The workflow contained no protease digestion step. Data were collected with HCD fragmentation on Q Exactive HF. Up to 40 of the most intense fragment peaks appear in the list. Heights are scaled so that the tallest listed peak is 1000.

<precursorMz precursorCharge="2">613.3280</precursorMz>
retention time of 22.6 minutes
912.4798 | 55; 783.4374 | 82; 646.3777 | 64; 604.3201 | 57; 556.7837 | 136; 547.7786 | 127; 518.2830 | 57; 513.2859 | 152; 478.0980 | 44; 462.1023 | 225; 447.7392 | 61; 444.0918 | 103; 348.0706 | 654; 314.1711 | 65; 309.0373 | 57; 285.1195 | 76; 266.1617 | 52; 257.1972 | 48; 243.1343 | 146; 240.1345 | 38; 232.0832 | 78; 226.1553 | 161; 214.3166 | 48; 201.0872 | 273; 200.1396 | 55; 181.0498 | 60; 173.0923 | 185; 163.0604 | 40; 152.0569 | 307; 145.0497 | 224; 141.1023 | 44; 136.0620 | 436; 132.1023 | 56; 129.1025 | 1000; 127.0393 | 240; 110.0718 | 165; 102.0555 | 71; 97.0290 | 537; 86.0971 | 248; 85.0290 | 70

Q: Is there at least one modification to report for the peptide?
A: None.

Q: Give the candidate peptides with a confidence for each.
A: AEIEHKKEEL (confidence 99%)

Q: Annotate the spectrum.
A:
86.10 → L/I immonium
102.06 → E immonium
110.07 → H immonium
132.10 → y1+
173.09 → a2+
201.09 → b2+
243.13 → y2-H2O+
314.17 → b3+
447.74 → y7-H2O++
513.29 → y8++
518.28 → y4+
547.78 → b9++
604.32 → p-H2O++
646.38 → y5+
783.44 → y6+
912.48 → y7+

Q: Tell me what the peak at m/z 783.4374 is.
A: At m/z 783.4374: y6+, corresponding to the last 6 residues (HKKEEL), charge 1+.